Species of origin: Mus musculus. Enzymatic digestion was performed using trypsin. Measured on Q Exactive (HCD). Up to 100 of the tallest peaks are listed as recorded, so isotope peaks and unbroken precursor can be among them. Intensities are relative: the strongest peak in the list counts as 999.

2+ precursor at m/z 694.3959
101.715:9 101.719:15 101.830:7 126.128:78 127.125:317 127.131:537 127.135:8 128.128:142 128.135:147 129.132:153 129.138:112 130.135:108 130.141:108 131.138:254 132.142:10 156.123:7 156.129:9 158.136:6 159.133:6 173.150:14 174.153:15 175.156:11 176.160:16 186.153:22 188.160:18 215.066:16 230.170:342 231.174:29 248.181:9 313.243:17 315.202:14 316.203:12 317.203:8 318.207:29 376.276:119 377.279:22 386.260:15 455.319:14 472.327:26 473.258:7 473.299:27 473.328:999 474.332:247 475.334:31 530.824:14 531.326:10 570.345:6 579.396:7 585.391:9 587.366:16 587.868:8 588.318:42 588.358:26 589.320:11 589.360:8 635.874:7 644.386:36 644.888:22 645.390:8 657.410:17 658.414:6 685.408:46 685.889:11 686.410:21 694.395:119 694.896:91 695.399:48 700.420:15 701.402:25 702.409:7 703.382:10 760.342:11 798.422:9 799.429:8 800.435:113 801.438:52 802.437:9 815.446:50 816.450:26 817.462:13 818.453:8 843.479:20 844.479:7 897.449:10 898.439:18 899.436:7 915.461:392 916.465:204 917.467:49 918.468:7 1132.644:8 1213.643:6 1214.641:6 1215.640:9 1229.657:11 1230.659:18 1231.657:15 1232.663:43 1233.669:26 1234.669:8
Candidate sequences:
1. [+229.1629]-NIK[+100.0160]DDPK[+229.1629], 90%
PTMs: a TMT 6/10/11-plex tag on the N-terminus, succinylation on K3 and a TMT 6/10/11-plex tag on K7; Monoisotopic mass: 1386.7760 Da; Matched intensity: 85%; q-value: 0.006; Protein match: Nebulin (Neb, A0A571BF58); Organism: Mus musculus; Observed mass: 1386.777 Da; Order not fixed by the main ion series: N1-K3
Identified fragments: y1 (376.276), y2 (473.328), y3 (588.358), y4 (703.382), b3 (685.408), b4 (800.435), b5 (915.461), y2-H2O (455.319), y3-H2O (570.345), b5-H2O (897.449), b5-NH3 (898.439), a3 (657.410), p-NH3++ (685.889), p++ (694.395), whole tag (230.170), tag reporter (126.128), tag reporter (127.125), tag reporter (127.131), tag reporter (127.135), tag reporter (128.128), tag reporter (128.135), tag reporter (129.132), tag reporter (129.138), tag reporter (130.135), tag reporter (130.141), tag reporter (131.138), tag reporter iso1 (132.142), whole tag iso1 (231.174), y1 iso1 (377.279), y2 iso1 (474.332), y2 iso2 (475.334), y3 iso1 (589.360), a3 iso1 (658.414), b3 iso1 (686.410), p++ iso1 (694.896), p++ iso2 (695.399), b4 iso1 (801.438), b4 iso2 (802.437), b5-NH3 iso1 (899.436), b5 iso1 (916.465), b5 iso2 (917.467), b5 iso3 (918.468)